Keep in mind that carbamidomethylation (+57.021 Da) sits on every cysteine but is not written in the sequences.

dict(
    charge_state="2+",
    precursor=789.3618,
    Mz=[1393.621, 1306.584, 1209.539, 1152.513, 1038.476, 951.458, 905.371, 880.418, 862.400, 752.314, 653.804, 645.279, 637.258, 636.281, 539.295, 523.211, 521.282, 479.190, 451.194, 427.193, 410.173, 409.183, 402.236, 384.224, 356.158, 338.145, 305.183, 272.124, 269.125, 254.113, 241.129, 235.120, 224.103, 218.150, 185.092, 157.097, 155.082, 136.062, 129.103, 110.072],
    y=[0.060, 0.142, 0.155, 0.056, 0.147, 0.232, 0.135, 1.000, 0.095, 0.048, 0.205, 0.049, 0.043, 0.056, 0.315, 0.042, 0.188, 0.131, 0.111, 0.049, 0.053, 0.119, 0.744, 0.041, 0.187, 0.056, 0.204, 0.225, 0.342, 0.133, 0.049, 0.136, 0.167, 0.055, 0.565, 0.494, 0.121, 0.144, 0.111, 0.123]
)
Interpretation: SPSPGNSAPEDHPSAK
Chance of being right: 0.99
Other candidates: none in contention
Molecular formula: C65H100N20O26
Monoisotopic mass: 1576.7118 Da
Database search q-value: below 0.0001
Protein's organism: Neurospora crassa
Order not fixed by the main ion series: S1-P2, P9-D11, A15-K16
Fragment assignments:
880.42 → y8
402.24 → y4
185.09 → b2
157.10 → a2
269.13 → internal PGN
539.30 → y5
951.46 → y9
272.12 → b3
653.80 → y13^2
305.18 → y3
521.28 → y5-18
356.16 → internal SPGN
1209.54 → y12
1038.48 → y10
1306.58 → y13
235.12 → internal HP
254.11 → b3-18
479.19 → internal PEDH
110.07 → H immonium
155.08 → internal PG
129.10 → y1-18
862.40 → y8-18
1393.62 → y14
1152.51 → y11
218.15 → y2
427.19 → internal PGNSA
645.28 → y13-17^2
523.21 → b6-17
384.22 → y4-18

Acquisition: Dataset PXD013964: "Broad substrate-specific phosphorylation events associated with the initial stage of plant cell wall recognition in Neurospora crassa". Material from Neurospora crassa was analysed. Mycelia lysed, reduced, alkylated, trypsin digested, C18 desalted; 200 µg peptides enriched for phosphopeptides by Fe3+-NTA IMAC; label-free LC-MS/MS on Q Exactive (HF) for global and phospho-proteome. Sample conditions: strain: FGSC 2489; genotype: wild type; medium: Vogel's salts, pre-grown on 2% sucrose; treatment: cellobiose; dose: 0.5%; time: 2 minute. Protein cleavage by trypsin.